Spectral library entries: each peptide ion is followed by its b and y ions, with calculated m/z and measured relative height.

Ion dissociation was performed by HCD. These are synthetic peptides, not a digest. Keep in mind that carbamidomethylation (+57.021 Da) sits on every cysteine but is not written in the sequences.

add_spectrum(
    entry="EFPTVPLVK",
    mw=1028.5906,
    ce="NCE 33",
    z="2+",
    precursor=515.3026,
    peaks=[
    (147.113,188,"y1"),
    (246.181,157,"y2"),
    (277.118,71,"b2"),
    (359.265,30,"y3"),
    (377.247,892,"y7(2+)"),
    (450.781,7,"y8(2+)"),
    (456.318,1000,"y4"),
    (555.386,225,"y5"),
    (656.434,416,"y6"),
    (753.487,562,"y7")
]
)

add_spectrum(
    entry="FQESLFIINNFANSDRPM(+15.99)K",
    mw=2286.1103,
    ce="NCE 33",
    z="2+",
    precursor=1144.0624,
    peaks=[
    (276.134,1000,"b2"),
    (405.177,606,"b3"),
    (492.209,297,"b4"),
    (547.302,250,"y4"),
    (605.293,281,"b5"),
    (752.361,176,"b6"),
    (863.404,187,"y7"),
    (865.445,161,"b7"),
    (934.441,394,"y8"),
    (1081.510,271,"y9"),
    (1195.552,199,"y10"),
    (1309.595,903,"y11"),
    (1422.679,650,"y12"),
    (1535.763,418,"y13"),
    (1682.832,369,"y14")
]
)

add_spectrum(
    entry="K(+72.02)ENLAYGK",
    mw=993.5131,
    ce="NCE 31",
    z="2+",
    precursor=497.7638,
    peaks=[
    (147.113,690,"y1"),
    (204.134,1000,"y2"),
    (279.150,118,"b4(2+)"),
    (314.669,16,"b5(2+)"),
    (330.166,550,"b2"),
    (333.184,58,"y6(2+)"),
    (367.198,806,"y3"),
    (438.235,493,"y4"),
    (444.209,296,"b3"),
    (551.319,122,"y5"),
    (557.293,110,"b4"),
    (628.330,105,"b5"),
    (665.362,644,"y6"),
    (791.393,25,"b6"),
    (794.404,413,"y7"),
    (848.415,22,"b7")
]
)

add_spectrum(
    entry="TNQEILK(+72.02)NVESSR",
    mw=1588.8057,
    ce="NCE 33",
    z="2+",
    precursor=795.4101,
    peaks=[
    (175.119,190,"y1"),
    (216.098,185,"b2"),
    (262.151,66,"y2"),
    (344.156,157,"b3"),
    (349.183,202,"y3"),
    (473.199,211,"b4"),
    (478.226,210,"y4"),
    (577.294,95,"y5"),
    (586.283,68,"b5"),
    (691.337,471,"y6"),
    (891.453,660,"y7"),
    (1004.537,1000,"y8"),
    (1117.621,587,"y9"),
    (1246.664,388,"y10"),
    (1374.722,125,"y11")
]
)

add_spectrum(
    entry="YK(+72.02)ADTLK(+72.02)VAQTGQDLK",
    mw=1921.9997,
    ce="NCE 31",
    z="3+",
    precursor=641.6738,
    peaks=[
    (147.113,473,"y1"),
    (218.116,12,"b3(2+)"),
    (260.197,408,"y2"),
    (364.187,511,"b2"),
    (375.224,311,"y3"),
    (382.695,11,"b6(2+)"),
    (395.209,105,"y7(2+)"),
    (435.224,298,"b3"),
    (482.753,279,"b7(2+)"),
    (503.282,82,"y4"),
    (532.287,92,"b8(2+)"),
    (550.251,231,"b4"),
    (560.304,555,"y5"),
    (567.806,16,"b9(2+)"),
    (580.320,21,"y10(2+)"),
    (636.862,17,"y11(2+)"),
    (651.298,246,"b5"),
    (661.352,624,"y6"),
    (682.359,88,"b11(2+)"),
    (687.385,7,"y12(2+)"),
    (764.383,743,"b6"),
    (780.417,6,"y14(2+)"),
    (789.410,359,"y7"),
    (860.447,1000,"y8"),
    (959.516,584,"y9"),
    (964.499,285,"b7"),
    (1063.567,19,"b8"),
    (1159.632,79,"y10")
]
)

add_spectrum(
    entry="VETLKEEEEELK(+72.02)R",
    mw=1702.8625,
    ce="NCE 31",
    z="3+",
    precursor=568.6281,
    peaks=[
    (175.119,947,"y1"),
    (229.118,1000,"b2"),
    (244.663,90,"y3(2+)"),
    (330.166,298,"b3"),
    (375.235,298,"y2"),
    (415.219,56,"b7(2+)"),
    (488.319,395,"y3"),
    (544.261,64,"b9(2+)"),
    (617.362,183,"y4"),
    (631.317,419,"y9(2+)"),
    (665.325,140,"b11(2+)"),
    (687.859,241,"y10(2+)"),
    (738.383,484,"y11(2+)"),
    (746.404,514,"y5"),
    (802.904,398,"y12(2+)"),
    (829.430,102,"b7"),
    (875.447,165,"y6"),
    (958.473,115,"b8"),
    (1004.490,129,"y7"),
    (1133.532,606,"y8"),
    (1261.627,26,"y9")
]
)